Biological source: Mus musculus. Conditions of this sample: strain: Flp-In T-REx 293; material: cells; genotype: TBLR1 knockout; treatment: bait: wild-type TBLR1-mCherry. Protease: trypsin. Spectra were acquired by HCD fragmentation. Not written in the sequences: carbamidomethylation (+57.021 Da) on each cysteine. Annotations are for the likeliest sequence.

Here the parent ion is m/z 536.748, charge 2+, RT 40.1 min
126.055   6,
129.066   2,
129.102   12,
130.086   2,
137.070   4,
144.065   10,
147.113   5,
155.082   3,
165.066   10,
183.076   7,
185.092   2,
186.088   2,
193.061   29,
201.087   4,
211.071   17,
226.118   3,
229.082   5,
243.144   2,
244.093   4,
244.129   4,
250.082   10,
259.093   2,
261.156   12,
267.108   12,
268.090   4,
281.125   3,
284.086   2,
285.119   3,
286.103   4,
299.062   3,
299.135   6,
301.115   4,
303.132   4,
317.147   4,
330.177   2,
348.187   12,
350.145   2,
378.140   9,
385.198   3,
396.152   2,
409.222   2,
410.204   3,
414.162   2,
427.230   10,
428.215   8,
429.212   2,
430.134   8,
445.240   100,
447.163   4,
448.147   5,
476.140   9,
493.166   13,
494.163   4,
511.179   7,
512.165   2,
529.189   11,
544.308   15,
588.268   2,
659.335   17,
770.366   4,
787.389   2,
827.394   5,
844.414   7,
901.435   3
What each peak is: y1 +K 147.113 | y2 +N 261.156 | y3 +S 348.187 | y4 +P 445.240 | y5 +V 544.308 | y6 +D 659.335 | y7 +Q 787.389 | y8 +G 844.414 | y9 +G 901.435 | b2 +(+42.01)-EG 229.082 | b3 +G 286.103 | b4 +Q 414.162 | b5 +D 529.189 | y1-H2O 129.102 | y1-NH3 130.086 | y2-H2O 243.144 | y2-NH3 244.129 | y3-H2O 330.177 | y4-H2O 427.230 | y4-NH3 428.215 | y7-NH3 770.366 | y7-H2O++ 385.198 | y8-NH3 827.394 | b2-H2O 211.071 | b3-H2O 268.090 | b4-H2O 396.152 | b5-H2O 511.179 | b5-NH3 512.165 | a1 144.065 | a2 201.087 | int. PS 185.092 | int. GQ 186.088 | int. QD 244.093 | int. PSN-H2O 281.125 | int. PSN 299.135 | int. GQD 301.115
Peptide matches:
1. (+42.01)-EGGQDVPSNK (moderate)